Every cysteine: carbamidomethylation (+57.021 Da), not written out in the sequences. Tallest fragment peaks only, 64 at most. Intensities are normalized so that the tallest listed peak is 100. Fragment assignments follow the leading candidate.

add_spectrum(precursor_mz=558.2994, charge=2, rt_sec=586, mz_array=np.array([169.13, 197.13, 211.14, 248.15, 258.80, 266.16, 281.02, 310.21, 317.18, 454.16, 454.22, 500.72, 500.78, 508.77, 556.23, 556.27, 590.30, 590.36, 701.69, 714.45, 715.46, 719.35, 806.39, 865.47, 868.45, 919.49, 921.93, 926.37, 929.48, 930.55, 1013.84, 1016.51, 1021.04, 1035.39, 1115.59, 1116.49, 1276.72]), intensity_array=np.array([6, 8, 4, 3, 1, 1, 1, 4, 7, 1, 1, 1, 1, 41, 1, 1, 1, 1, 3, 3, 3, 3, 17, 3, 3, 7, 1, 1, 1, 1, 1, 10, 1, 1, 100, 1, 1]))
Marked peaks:
197.13: b2
310.21: b3
508.77: y9 2+
590.30: y5
719.35: y6
806.39: y7
868.45: b8
919.49: y8
1016.51: y9
1115.59: precursor
Candidates:
- VPISEENVTK - 0.99
Precursor mass error: -2.5 ppm
Explained intensity: 78%
Cleavages seen: 6 of 9
Stretches of unproven order: E6-V8, T9-K10

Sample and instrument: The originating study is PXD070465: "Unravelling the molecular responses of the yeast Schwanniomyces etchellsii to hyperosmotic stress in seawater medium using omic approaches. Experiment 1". Cells lysed, protein cleaned on 1D SDS-PAGE gel, trypsin digestion; nanoLC C18, 45 min gradient, TripleTOF 6600plus in SWATH mode, spectral library from gel slices. Recorded for this sample: organism: Schwanniomyces etchellsii; strain: CECT 11406; material: yeast cells. The proteins had been digested by trypsin. The spectra were recorded on TripleTOF 6600+.